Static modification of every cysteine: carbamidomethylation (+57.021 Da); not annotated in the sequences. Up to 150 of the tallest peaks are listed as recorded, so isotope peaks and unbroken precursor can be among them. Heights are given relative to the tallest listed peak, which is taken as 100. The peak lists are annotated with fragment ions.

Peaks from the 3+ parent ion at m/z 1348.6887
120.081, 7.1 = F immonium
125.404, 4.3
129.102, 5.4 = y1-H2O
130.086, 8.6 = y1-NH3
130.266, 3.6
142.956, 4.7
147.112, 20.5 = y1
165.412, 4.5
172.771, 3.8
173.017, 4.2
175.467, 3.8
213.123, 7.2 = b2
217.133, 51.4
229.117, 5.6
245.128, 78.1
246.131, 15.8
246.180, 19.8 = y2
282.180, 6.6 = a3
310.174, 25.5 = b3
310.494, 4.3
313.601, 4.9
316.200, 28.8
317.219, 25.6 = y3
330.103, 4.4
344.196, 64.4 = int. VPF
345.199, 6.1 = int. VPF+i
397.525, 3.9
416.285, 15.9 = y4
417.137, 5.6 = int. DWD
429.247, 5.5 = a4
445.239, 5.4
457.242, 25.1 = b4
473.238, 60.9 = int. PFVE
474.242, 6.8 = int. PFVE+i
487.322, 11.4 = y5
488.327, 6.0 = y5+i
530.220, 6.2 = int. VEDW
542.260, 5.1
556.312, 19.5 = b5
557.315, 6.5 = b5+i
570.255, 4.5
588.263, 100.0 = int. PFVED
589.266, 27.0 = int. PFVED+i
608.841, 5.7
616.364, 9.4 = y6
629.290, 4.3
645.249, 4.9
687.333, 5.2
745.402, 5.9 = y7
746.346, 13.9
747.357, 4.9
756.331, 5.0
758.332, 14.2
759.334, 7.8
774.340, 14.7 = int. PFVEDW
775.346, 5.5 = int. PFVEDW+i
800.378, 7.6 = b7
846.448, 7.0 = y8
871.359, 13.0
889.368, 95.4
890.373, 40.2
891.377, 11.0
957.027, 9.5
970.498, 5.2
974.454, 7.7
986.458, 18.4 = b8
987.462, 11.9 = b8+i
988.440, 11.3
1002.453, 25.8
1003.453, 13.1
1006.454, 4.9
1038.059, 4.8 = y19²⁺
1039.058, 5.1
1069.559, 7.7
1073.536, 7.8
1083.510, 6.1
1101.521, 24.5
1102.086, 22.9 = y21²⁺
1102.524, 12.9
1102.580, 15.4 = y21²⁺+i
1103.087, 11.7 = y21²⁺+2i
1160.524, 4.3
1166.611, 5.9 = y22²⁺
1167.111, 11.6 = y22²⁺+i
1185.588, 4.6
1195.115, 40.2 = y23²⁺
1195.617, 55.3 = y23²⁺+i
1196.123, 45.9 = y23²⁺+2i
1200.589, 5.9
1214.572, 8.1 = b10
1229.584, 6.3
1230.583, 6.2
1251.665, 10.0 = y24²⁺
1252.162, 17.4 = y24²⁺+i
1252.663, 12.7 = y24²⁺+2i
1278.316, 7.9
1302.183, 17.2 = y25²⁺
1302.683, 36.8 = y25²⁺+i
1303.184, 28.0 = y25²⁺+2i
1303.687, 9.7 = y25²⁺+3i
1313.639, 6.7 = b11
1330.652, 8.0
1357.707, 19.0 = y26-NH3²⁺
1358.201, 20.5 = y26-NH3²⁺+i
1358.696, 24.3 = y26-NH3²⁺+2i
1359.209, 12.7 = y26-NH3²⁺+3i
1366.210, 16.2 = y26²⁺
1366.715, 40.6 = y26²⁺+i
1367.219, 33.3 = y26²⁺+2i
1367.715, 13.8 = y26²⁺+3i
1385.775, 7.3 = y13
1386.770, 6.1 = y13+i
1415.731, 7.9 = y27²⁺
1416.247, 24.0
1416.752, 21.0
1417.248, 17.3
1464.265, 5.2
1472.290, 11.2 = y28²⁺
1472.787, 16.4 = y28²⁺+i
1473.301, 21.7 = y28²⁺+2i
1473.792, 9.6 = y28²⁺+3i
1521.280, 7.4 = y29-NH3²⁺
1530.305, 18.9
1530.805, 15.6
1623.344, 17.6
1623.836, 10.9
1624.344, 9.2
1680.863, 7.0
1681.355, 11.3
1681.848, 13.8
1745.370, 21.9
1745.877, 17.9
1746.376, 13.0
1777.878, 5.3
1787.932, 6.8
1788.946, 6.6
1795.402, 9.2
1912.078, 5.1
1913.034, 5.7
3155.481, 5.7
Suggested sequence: [+42.0106]-AVPFVEDWDLVQTLGEGAYGEVQLAVNRVTEEAVAVK [99%]
Molecular formula: C182H283N45O59
Precursor error: -2.1 ppm
Explained intensity: 57%
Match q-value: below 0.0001
Neutral mass: 4043.044 Da
Stretches of unproven order: A1-V2, E6-D7, G17-A18, Y19-L24, A25-V29

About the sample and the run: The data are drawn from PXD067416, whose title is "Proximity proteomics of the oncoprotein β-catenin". Sample species: Homo sapiens. The sample: strain: HEK293T; material: cells, streptavidin pull-down of biotinylated proteins; treatment: biotin; dose: 500 µM biotin; time: 3 h biotin labelling; medium: DMEM with 10% fetal bovine serum. The digesting enzyme was trypsin. The instrument was LTQ Orbitrap Velos, and the fragmentation method was HCD.